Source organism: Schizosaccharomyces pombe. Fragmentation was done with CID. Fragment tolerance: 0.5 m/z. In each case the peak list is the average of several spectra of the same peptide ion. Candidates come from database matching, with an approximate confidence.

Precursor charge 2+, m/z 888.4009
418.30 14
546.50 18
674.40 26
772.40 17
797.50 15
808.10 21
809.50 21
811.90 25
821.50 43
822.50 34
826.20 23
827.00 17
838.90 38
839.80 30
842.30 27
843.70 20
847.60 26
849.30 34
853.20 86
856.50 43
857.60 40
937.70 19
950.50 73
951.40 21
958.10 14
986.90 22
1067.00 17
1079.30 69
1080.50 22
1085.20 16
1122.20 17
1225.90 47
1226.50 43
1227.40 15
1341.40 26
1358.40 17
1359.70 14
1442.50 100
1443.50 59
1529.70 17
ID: WM[+15.9949]TDFEEFQQAVTK, probability 99%
PTMs: oxidation on M2; Calculated monoisotopic mass: 1774.7872 Da; Intensity explained: 47%; Bond coverage: 8 of 13; Source protein: GPN-loop GTPase 1 (SPBC119.15, O42906); Organism: Schizosaccharomyces pombe; Order not fixed by the main ion series: W1-M2, T3-D4, A11-K14
Ion assignments:
- y4, 418.30
- y5, 546.50
- y6, 674.40
- y7, 821.50
- y8, 950.50
- y9, 1079.30
- y10, 1226.50
- y12, 1442.50
- b6, 826.20
- b10, 1358.40
- b6-18, 808.10
- y11 or b10-17, 1341.40
- y8 iso1, 951.40
- y9 iso1, 1080.50
- y10 iso1, 1227.40
- y12 iso1, 1443.50